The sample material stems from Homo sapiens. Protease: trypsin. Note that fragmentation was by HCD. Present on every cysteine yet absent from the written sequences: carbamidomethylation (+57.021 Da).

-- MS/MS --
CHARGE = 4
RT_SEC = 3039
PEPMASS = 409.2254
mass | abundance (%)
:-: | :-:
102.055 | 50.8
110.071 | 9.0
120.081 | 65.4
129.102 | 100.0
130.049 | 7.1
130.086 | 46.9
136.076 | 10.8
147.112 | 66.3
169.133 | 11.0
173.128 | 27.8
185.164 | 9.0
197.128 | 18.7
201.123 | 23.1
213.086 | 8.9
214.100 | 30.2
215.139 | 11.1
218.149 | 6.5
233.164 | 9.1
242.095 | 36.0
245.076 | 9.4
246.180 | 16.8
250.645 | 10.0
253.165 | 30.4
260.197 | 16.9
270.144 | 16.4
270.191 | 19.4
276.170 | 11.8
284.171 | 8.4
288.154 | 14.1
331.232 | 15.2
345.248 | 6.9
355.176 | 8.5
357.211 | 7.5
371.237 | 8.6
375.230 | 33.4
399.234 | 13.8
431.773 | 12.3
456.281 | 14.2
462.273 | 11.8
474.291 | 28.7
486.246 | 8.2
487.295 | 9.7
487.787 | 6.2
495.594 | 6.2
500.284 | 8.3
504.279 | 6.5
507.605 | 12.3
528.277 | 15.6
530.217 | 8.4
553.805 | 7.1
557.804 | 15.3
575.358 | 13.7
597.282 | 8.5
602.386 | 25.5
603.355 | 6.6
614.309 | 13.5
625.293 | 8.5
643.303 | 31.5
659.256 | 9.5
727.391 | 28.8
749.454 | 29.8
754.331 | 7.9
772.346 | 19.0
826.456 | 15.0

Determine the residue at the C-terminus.
Lysine [K].

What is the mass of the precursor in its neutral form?
1632.872 Da, which is the difference m/z − 1.00728 multiplied by 4.

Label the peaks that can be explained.
mz,ion
147.112,y1 +K
246.180,y2 +V
345.248,y3 +V
173.128,y3++
474.291,y4 +E
602.386,y5 +K
749.454,y6 +F
375.230,y6++
431.773,y7++ +I
553.805,y9++ +DE
507.605,y12+++ +REE
270.191,b2 +LR
399.234,b3 +E
528.277,b4 +E
643.303,b5 +D
772.346,b6 +E
129.102,y1-H2O
130.086,y1-NH3
456.281,y4-H2O
253.165,b2-NH3
625.293,b5-H2O
754.331,b6-H2O
371.237,a3
500.284,a4
245.076,int ED
276.170,int FK
357.211,int KEV
504.279,int FKEV
530.217,int REED
102.055,E immonium
120.081,F immonium

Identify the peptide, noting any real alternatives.
LREEDEIFKEVVK
Confidence: 0.99